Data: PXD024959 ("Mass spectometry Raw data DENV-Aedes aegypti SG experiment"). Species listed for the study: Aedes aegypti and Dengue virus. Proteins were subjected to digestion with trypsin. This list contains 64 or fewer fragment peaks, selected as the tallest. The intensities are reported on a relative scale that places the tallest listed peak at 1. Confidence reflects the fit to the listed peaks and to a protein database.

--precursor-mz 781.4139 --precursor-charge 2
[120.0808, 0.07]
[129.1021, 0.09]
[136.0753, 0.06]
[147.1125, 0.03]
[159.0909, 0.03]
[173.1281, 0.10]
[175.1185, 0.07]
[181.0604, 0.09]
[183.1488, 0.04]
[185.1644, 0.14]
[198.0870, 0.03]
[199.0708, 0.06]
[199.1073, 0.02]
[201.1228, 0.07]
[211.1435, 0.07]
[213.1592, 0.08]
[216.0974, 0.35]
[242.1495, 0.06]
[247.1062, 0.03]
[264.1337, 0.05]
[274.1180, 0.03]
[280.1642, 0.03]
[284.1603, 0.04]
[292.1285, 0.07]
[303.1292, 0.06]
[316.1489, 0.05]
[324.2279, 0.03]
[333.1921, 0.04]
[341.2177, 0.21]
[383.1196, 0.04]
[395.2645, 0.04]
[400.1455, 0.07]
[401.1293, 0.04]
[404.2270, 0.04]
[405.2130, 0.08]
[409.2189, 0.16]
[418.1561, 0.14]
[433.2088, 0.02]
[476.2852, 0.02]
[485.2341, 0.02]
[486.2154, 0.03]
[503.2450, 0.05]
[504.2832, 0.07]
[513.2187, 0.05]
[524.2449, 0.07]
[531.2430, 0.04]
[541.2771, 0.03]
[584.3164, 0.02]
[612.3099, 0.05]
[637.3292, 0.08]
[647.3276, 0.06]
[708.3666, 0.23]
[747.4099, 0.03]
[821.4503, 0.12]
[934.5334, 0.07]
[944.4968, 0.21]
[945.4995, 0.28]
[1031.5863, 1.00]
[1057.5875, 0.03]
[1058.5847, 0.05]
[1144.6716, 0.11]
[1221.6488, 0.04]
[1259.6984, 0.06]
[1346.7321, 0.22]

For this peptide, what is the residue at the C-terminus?
R, that is, arginine.

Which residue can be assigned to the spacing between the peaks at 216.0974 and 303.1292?
Here the gap is 87.0318, a match for serine (S) with its residue mass of 87.0320.

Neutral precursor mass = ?
Neutral mass = 2 × (m/z − 1.00728) = 1560.813 Da.

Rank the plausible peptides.
SQSDLPLIAIDSFR (high, 99%)

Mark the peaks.
- 120.0808: F immonium
- 175.1185: y1
- 183.1488: int. LP-CO
- 198.0870: b2-H2O
- 199.0708: b2-NH3
- 211.1435: int. LP
- 216.0974: b2
- 303.1292: b3
- 316.1489: int. SDL
- 324.2279: int. LPL
- 395.2645: int. PLIA
- 400.1455: b4-H2O
- 401.1293: b4-NH3
- 409.2189: y3
- 418.1561: b4
- 503.2450: a5
- 524.2449: y4
- 531.2430: b5
- 637.3292: y5
- 708.3666: y6
- 821.4503: y7
- 934.5334: y8
- 1031.5863: y9
- 1144.6716: y10
- 1259.6984: y11
- 1346.7321: y12

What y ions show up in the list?
y1, y3, y4, y5, y6, y7, y8, y9, y10, y11 and y12.

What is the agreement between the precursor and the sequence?
The calculated m/z comes out at 781.4147, for an error of -1.0 ppm.

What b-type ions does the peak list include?
b2, b3, b4 and b5.